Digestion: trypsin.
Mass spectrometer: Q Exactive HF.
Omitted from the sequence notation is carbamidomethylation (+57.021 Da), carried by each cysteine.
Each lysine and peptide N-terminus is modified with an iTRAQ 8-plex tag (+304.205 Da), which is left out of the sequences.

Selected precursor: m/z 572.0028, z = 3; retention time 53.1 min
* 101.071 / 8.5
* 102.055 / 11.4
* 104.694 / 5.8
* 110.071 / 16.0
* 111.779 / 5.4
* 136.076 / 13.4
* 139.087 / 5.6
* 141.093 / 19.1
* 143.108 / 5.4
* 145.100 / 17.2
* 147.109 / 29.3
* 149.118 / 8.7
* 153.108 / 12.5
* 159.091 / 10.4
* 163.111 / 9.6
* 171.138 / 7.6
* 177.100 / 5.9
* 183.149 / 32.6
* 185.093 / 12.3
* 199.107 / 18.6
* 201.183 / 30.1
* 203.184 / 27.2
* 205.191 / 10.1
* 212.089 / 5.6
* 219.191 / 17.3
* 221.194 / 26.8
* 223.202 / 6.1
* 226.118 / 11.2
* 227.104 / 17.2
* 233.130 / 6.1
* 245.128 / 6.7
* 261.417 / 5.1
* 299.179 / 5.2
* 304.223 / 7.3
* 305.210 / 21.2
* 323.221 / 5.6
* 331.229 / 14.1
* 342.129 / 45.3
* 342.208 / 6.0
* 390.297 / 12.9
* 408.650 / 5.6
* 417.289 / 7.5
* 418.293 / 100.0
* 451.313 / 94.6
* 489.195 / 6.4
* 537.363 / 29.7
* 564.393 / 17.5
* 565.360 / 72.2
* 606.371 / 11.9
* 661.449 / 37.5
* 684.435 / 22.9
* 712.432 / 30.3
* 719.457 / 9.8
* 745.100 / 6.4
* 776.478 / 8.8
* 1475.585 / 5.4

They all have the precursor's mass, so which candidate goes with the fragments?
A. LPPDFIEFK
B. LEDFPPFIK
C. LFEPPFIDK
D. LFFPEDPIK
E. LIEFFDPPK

Choice D, LFFPEDPIK. Matched b and y ions per candidate: 2 for A, 3 for B, 3 for C, 8 for D and 3 for E.

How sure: 0.99
Peak assignments: 102.055 (immonium E); 245.128 (internal-FP); 305.210 (tag ion); 331.229 (y_3++); 342.129 (internal-PED); 390.297 (a_1+); 418.293 (b_1+); 451.313 (y_1+); 489.195 (internal-FPED); 537.363 (a_2+); 564.393 (y_2+); 565.360 (b_2+); 661.449 (y_3+); 684.435 (a_3+); 712.432 (b_3+); 776.478 (y_4+)